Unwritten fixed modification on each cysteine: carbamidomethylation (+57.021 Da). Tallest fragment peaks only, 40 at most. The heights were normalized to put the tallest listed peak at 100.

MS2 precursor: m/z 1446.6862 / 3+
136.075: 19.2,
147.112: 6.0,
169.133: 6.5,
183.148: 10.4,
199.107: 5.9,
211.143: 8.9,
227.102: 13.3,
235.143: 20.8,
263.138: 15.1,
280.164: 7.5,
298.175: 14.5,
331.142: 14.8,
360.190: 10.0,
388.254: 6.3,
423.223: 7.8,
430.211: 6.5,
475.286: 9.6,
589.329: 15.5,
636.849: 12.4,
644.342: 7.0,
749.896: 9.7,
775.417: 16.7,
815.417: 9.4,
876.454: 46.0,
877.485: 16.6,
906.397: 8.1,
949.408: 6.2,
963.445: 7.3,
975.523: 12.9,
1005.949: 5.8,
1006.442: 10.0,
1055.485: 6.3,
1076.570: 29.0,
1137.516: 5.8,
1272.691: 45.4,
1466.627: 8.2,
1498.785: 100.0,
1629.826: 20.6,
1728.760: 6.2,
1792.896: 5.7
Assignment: VYPLSSCCGDKSSSTVTLGCLVSSYMPEPVTVTWNSGALK
Assignment confidence: 90%
Modified residues: only the fixed ones
Theoretical neutral mass: 4337.0364 Da
Matched intensity: 84%
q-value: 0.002
Peaks accounted for:
147.112 → y1
388.254 → y4
475.286 → y5
589.329 → y6
876.454 → y8
975.523 → y9
1076.570 → y10
1272.691 → y12
636.849 → y12^2+
1498.785 → y14
749.896 → y14^2+
1629.826 → y15
815.417 → y15^2+
1792.896 → y16
263.138 → b2
360.190 → b3
1728.760 → b16
906.397 → b17-18^2+
235.143 → a2
183.148 → int PL-28
199.107 → int PE-28
211.143 → int PL
227.102 → int PE
280.164 → int PLS-18
298.175 → int PLS
331.142 → int LGC
423.223 → int PEPV
430.211 → int GCLV
136.075 → imm Y

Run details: The proteins were cleaved with trypsin. Spectrometer: Orbitrap Exploris 480.